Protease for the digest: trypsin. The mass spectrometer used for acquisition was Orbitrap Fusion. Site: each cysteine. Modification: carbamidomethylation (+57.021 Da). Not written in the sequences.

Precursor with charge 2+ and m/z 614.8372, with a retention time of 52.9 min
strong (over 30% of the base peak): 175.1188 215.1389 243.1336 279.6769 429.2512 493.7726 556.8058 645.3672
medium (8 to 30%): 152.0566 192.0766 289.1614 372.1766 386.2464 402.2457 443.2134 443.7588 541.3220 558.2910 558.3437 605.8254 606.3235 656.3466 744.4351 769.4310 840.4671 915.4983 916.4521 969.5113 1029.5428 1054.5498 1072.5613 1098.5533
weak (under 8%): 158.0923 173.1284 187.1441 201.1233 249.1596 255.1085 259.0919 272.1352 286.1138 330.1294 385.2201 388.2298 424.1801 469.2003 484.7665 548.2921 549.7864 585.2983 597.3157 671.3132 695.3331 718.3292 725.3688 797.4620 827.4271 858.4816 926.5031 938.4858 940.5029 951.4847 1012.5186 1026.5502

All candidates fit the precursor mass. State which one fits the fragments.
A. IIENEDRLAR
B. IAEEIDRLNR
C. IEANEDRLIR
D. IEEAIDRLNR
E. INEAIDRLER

D fits best.

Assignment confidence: 99%
Fragment ions: {"y1": 175.1188, "y2": 289.1614, "y3": 402.2457, "y4": 558.3437, "y7(2+)": 429.2512, "y8(2+)": 493.7726, "y9(2+)": 558.2910, "b2": 243.1336, "b3": 372.1766, "b4": 443.2134, "b7": 827.4271, "b8": 940.5029, "b9": 1054.5498, "y1-NH3": 158.0923, "y2-NH3": 272.1352, "y3-NH3": 385.2201, "y4-NH3": 541.3220, "y5-NH3": 656.3466, "y6-NH3": 769.4310, "y7-NH3": 840.4671, "y8-NH3": 969.5113, "y8-H2O(2+)": 484.7665, "y9-NH3": 1098.5533, "a2": 215.1389, "a9": 1026.5502, "prec-H2O(2+)": 605.8254, "prec-NH3(2+)": 606.3235, "int EE": 259.0919, "int EEA": 330.1294}
Likely also present: VTNGNVSGLVNR [z=2] - b2 201.1233, y3 388.2298, b6 585.2983, y6 645.3672, y7 744.4351, y8 858.4816, y9 915.4983, y10 1029.5428